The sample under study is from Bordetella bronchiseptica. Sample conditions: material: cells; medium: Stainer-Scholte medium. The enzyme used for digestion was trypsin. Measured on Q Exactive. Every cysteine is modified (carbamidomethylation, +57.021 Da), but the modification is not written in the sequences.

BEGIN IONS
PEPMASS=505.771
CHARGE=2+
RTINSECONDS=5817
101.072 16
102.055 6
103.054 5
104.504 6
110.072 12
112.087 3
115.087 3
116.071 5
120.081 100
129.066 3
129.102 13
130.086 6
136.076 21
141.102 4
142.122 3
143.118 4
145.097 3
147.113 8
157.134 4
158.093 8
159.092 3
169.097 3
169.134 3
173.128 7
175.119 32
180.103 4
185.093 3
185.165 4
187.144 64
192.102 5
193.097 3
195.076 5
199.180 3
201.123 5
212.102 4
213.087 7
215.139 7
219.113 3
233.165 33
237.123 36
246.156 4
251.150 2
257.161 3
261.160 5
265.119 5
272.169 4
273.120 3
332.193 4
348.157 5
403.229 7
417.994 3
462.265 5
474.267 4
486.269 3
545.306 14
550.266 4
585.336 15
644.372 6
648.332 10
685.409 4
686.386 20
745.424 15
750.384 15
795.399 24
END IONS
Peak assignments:
147.113 y1 +K
332.193 y3 +GQ
403.229 y4 +A
550.266 y5 +M(ox)
750.384 y7 +SL
261.160 b2 +FI
129.102 y1-H2O
130.086 y1-NH3
257.161 y2-H2O
486.269 y5-CH4SO
686.386 y7-CH4SO
233.165 a2
348.157 internal-SLM(ox)
101.072 Q immonium
120.081 F immonium
Candidate sequences:
* FISLM(ox)AGQK | 90%
Modified residues: oxidation on M5 | Cleavages seen: 5 of 8 | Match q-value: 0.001 | Residues whose order the peaks leave open: F1-I2, S3-L4, G7-Q8
Likely also present: TYTVAALDR/2 at m/z 505.27, with y1 175.119, b2 265.119, y4 474.267, y5 545.306, y6 644.372, y7 745.424